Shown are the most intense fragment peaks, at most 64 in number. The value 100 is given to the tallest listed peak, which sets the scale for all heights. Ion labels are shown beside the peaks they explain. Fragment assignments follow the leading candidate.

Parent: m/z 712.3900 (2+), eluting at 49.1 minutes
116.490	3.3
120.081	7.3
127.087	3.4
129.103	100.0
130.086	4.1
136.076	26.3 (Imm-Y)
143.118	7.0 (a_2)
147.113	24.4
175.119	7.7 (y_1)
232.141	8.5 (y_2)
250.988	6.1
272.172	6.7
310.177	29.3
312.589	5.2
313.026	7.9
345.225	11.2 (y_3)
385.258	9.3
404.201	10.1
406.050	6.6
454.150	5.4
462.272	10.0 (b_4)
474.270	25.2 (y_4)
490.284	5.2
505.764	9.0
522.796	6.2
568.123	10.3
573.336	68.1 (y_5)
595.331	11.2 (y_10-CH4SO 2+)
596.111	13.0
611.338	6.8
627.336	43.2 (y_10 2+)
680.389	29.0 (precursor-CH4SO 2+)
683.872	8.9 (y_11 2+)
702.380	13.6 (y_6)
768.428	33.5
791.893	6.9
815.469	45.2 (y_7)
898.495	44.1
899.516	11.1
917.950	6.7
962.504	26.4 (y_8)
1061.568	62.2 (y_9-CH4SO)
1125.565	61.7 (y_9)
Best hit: GLKYM(+15.99)LEVEIGR, probability 90%
Modified residues: oxidation on M5
Calculated monoisotopic mass: 1422.7541 Da
Precursor error: +8.0 ppm
Share of listed intensity explained: 55%
Bonds covered: 11 of 11
Protein: Cystatin-F (CST7, O76096)
Protein's organism: Homo sapiens

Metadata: The specimen is from Homo sapiens. The proteins underwent trypsin digestion. The spectra were recorded with HCD fragmentation.